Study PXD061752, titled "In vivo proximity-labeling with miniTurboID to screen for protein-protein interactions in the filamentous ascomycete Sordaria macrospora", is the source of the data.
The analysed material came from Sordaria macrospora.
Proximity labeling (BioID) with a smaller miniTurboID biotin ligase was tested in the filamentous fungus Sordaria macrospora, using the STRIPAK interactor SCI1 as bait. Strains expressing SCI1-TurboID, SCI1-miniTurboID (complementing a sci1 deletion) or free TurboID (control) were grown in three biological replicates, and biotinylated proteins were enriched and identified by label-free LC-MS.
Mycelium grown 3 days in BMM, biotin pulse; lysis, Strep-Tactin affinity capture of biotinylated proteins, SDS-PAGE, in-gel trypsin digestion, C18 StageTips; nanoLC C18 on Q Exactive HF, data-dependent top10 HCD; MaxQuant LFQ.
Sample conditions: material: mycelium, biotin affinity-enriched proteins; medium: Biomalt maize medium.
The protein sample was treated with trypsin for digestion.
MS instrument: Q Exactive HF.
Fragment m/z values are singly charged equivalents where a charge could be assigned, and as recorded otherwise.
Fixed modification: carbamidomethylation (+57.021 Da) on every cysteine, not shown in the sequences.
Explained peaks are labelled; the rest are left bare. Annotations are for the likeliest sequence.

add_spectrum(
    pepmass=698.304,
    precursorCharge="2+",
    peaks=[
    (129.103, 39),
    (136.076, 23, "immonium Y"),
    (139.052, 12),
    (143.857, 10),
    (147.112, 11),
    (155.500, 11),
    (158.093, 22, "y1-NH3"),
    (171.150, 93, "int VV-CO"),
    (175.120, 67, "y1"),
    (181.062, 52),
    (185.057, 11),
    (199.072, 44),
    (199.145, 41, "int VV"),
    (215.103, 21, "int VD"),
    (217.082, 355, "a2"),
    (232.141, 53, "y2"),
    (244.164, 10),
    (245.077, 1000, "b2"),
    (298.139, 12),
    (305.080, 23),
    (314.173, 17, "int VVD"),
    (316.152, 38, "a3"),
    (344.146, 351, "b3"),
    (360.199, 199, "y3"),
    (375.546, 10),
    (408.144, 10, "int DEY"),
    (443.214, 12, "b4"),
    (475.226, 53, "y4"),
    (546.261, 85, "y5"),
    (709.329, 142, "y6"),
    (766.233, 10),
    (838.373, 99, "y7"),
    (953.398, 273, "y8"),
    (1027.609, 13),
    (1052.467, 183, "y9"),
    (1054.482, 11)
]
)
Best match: DEVVDEYADQGR - 0.99
Theoretical neutral mass: 1394.5950 Da
Intensity explained: 92%
Measured neutral mass: 1394.593 Da
Residues the ladder does not order: D1-E2